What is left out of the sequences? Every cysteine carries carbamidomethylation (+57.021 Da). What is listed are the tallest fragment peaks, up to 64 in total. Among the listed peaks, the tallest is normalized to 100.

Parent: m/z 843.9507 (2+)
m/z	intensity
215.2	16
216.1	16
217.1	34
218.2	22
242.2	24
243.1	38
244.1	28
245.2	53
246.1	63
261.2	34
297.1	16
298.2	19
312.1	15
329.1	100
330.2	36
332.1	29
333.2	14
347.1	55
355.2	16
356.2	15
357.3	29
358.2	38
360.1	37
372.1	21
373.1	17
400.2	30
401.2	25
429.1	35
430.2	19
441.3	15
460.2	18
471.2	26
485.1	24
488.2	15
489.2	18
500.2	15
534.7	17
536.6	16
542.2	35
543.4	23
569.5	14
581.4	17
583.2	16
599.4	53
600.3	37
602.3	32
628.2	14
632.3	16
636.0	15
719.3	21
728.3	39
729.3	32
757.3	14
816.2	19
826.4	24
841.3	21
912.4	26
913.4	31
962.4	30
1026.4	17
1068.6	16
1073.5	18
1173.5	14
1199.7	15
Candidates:
- MNTAPFIAIEGPIGAGK, 98%
Modified residues: none; Chemical formula: C76H123N19O22S; Calculated mass: 1685.8811 Da; Error: +3.4 ppm; Protein: Deoxyguanosine kinase (dgk, P37530); Species: Bacillus subtilis
Marked peaks: 332.1 [y4]; 542.2 [y6]; 599.4 [y7]; 728.3 [y8]; 841.3 [y9]; 912.4 [y10]; 246.1 [b2]; 347.1 [b3]; 329.1 [b3-H2O]; 400.2 [b4-H2O]; 757.3 [b7-H2O]

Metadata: Biological source: Bacillus subtilis subsp. subtilis NCIB 3610 = ATCC 6051 = DSM 10. Experimental condition: strain: NCIB 3610; material: pellicle biofilm cells; time: 28 h. The protease used was trypsin. Ions fragmented via HCD. Low-resolution MS/MS; allow 0.5 m/z on fragment masses.